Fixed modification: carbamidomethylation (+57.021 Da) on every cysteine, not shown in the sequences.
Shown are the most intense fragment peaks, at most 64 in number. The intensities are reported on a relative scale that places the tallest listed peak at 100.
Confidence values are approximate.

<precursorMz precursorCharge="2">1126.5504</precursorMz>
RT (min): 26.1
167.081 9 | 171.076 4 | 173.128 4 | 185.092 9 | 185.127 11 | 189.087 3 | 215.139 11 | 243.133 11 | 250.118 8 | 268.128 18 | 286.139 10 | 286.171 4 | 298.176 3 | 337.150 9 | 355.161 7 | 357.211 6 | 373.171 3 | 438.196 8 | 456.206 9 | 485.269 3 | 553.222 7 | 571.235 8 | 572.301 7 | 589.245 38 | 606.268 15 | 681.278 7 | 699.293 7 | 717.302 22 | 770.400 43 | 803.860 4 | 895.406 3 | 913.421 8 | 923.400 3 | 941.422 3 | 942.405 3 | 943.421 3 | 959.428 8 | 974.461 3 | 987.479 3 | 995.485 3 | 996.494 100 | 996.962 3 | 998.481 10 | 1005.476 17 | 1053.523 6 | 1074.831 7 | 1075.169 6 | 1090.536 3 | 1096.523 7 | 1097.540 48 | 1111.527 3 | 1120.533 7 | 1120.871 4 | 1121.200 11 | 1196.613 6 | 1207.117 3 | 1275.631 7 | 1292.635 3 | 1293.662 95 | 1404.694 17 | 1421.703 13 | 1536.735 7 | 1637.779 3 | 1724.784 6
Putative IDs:
- LEPSTSTDQPVTPEPTSQATR[+10.0083]	0.99
Elemental formula: C87[13C]6H152N22[15N]4O38
Bonds covered: 12 of 20
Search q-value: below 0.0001
Identified fragments:
167.081: int PS-H2O
171.076: int ST-H2O
185.092: int PS
185.127: y1
189.087: int ST
215.139: a2
243.133: b2
268.128: int PST-H2O
286.139: int PST
286.171: y2
298.176: int PVT
357.211: y3
373.171: int PSTS
485.269: y4
572.301: y5
589.245: int PSTSTD
770.400: y7
941.422: b9-H2O
942.405: b9-NH3
959.428: b9
996.494: y9
996.962: y19-NH3^2+
1005.476: y19^2+
1097.540: y10
1196.613: y11
1293.662: y12
1404.694: y13-NH3
1536.735: y14

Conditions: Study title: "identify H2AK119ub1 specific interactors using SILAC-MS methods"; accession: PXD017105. The sample was prepared from Homo sapiens. Sample conditions: strain: HEK293T; material: nuclear extract pull-down; extract: mononucleosome pull-down, in-gel digest; bait: H2AK119ub1 mononucleosome and unmodified H2A mononucleosome mixed. Enzymatic digestion was performed using trypsin. Acquisition details: instrument Q Exactive, fragmentation HCD.